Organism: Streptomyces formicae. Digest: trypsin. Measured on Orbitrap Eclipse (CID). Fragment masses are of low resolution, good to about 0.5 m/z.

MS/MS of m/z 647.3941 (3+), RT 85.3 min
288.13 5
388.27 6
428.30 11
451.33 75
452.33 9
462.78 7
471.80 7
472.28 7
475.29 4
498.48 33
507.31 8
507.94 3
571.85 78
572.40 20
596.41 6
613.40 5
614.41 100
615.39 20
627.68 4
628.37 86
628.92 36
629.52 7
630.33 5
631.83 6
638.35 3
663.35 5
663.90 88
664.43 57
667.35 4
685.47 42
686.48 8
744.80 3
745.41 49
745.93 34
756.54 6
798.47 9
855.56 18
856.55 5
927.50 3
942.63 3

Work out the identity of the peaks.
451.33: y_1 +K[TMTpro] | 614.41: y_2 +Y | 798.47: y_4 +IA | 927.50: y_5 +E | 475.29: b_2 +[TMTpro]-AV | 572.40: b_3 +P | 756.54: b_5 +LA | 855.56: b_6 +V | 428.30: b_6^2+ | 942.63: b_7 +S | 471.80: b_7^2+ | 507.31: b_8^2+ +A | 571.85: b_9^2+ +E | 663.90: b_11^2+ +IA | 745.41: b_12^2+ +Y | 596.41: y_2-18 | 462.78: b_7-18^2+ | 498.48: b_8-18^2+ | 628.37: y_9^2+ or b_10^2+ | 685.47: y_3 or b_4 | 452.33: y_1 M+1 | 615.39: y_2 M+1 | 856.55: b_6 M+1

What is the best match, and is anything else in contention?
  [TMTpro]-AVPLAVSAEIAYK[TMTpro] (prob. 99%)

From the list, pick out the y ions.
y1, y2, y4 and y5.

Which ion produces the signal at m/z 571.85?
At m/z 571.85 the ion is b_9^2+, which denotes the first 9 residues (AVPLAVSAE), charge 2+.